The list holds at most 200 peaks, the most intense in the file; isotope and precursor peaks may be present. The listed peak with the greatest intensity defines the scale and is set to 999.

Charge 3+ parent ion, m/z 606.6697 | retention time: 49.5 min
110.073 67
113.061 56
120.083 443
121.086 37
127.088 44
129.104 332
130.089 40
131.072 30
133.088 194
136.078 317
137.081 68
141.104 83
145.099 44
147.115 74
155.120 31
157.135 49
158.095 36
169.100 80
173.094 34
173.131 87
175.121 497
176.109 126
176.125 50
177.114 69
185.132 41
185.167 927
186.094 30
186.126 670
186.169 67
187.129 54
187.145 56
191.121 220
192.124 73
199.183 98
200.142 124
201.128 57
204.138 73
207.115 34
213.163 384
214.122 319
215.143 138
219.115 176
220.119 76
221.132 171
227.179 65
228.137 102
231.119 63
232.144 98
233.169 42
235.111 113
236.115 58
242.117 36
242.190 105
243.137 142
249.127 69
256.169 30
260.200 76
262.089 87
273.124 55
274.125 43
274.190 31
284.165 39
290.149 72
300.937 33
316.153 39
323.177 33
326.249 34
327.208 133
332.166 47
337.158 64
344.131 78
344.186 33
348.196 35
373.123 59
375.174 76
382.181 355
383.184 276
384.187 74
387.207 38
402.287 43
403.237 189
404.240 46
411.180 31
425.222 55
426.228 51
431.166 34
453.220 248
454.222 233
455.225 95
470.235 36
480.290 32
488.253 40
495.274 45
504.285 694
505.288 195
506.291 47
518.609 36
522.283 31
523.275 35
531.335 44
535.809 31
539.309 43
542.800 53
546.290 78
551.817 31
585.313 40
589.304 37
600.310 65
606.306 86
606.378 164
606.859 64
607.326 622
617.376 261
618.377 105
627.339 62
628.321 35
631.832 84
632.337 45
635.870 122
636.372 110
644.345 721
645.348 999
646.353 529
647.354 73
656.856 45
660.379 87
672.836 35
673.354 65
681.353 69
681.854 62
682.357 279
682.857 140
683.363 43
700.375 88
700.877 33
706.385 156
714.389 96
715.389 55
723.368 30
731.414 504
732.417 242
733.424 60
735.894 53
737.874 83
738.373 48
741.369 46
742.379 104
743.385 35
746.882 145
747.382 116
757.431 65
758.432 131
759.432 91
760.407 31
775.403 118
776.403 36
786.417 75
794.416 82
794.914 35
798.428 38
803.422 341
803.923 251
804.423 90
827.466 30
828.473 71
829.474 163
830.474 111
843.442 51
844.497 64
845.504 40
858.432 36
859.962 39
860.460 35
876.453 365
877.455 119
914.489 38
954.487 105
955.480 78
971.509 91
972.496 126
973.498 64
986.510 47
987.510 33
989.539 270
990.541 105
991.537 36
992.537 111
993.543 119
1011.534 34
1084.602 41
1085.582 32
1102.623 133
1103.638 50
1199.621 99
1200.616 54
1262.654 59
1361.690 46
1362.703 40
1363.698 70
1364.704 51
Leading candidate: VILETC(cam)LLTDEEKVR
Probability correct: 95%
Mods: carbamidomethylation on C6; Elemental formula: C78H136N20O27S; Mass error: +14.7 ppm; Bonds covered: 14 of 14; Measured neutral mass: 1816.987 Da
Explained peaks: 158.095 is y1-NH3, 175.121 is y1, 176.125 is y1 13C, 185.167 is a2, 186.169 is a2 13C, 213.163 is b2, 274.190 is y2, 326.249 is b3, 344.186 is LET internal, 375.174 is TC(cam)L internal, 402.287 is y3, 495.274 is y8^2+, 531.335 is y4, 551.817 is y9^2+, 631.832 is y10^2+, 632.337 is y10^2+ 13C, 660.379 is y5, 673.354 is y11-H2O^2+, 682.357 is y11^2+, 682.857 is y11^2+ 13C, 683.363 is y11^2+ 13C2, 737.874 is y12-H2O^2+, 738.373 is y12-H2O^2+ 13C, 746.882 is y12^2+, 747.382 is y12^2+ 13C, 775.403 is y6, 776.403 is y6 13C, 794.416 is y13-H2O^2+, 794.914 is y13-H2O^2+ 13C, 803.422 is y13^2+, 803.923 is y13^2+ 13C, 804.423 is y13^2+ 13C2, 859.962 is y14^2+, 860.460 is y14^2+ 13C, 876.453 is y7, 877.455 is y7 13C, 989.539 is y8, 990.541 is y8 13C, 991.537 is y8 13C2, 1102.623 is y9, 1262.654 is y10, 1363.698 is y11, 1364.704 is y11 13C

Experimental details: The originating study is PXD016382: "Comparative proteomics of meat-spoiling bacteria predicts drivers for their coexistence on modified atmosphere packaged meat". Recorded for this sample: material: bacterial cells; medium: meat simulation medium; time: exponential growth phase. The peptides come from proteins digested with trypsin. Fragmentation: HCD; instrument: Q Exactive HF-X.